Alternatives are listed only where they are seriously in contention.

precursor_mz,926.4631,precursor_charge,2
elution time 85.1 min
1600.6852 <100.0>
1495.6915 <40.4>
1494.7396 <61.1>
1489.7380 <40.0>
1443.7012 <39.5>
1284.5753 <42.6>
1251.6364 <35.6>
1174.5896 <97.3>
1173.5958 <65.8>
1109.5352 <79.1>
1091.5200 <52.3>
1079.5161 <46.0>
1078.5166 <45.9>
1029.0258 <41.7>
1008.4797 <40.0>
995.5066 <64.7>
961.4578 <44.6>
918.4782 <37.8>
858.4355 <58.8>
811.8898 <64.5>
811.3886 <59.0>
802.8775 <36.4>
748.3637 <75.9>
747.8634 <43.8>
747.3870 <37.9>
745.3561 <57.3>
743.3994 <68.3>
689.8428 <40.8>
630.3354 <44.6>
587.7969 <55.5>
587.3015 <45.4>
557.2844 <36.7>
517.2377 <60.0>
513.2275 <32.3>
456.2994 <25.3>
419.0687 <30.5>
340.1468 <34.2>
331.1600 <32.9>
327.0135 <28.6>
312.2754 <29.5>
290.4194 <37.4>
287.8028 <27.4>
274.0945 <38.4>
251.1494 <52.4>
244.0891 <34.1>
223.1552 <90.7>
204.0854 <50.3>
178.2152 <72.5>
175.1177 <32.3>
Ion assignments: {"b3": 331.1600, "b4": 517.2377, "y5-H2O": 557.2844, "b5": 630.3354, "b12²⁺": 689.8428, "y7": 743.3994, "b6": 745.3561, "b14-NH3²⁺": 802.8775, "b14²⁺": 811.3886, "b14²⁺ iso1": 811.8898, "b7": 858.4355, "b8": 995.5066, "b9-H2O": 1091.5200, "b9": 1109.5352}
Potential peptides:
1) SDKWIDIHNPATNEVI: very high, 99%
Formula: C82H126N22O27 | Precursor error: -2.5 ppm | Taxon: Homo sapiens | Precursor neutral mass: 1850.912 Da | Peptide ends: one end was not made by the enzyme

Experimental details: Biological source: Homo sapiens. Experimental condition: material: retinal pigment epithelium, organelle-enriched fraction; clinical group: early AMD (Minnesota Grading System stage 2). Enzyme used for proteolysis: trypsin. Measurements were performed with Orbitrap Fusion Lumos as the instrument.